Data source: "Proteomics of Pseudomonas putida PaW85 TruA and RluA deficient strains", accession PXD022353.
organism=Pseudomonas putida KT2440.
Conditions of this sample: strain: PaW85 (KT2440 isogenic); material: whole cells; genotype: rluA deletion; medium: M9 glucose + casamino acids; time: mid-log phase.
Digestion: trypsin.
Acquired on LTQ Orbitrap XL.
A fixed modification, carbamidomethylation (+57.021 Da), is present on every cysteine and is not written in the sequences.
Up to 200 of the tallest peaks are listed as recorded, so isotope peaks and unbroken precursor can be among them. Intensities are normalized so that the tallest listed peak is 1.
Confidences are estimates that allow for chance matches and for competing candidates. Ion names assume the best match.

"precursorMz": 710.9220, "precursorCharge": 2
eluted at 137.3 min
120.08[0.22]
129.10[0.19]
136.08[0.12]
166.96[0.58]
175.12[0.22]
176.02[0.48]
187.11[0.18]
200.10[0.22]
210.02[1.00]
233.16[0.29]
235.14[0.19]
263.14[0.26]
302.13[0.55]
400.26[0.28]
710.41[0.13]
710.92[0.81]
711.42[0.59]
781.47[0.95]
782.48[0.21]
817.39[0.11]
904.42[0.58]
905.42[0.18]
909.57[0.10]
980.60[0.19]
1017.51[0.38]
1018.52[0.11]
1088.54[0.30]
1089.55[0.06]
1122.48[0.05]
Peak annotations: y1 at 175.12, y6 at 781.47, y7 at 909.57, y8 at 980.60, b2 at 200.10, prec^2 at 710.92, prec^2 iso1 at 711.42, y6 iso1 at 782.48
What it could be: {"AQAGLAKPPLWIR": "90%"}
Modified residues: none
Molecular formula: C67H109N19O15
Theoretical neutral mass: 1419.8351 Da
Precursor mass error: -3.9 ppm
Matched intensity: 35%
Backbone bonds with an ion: 5 of 12
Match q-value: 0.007
Organism: Pseudomonas putida
Order not fixed by the main ion series: A1-Q2, A3-L5, P8-I12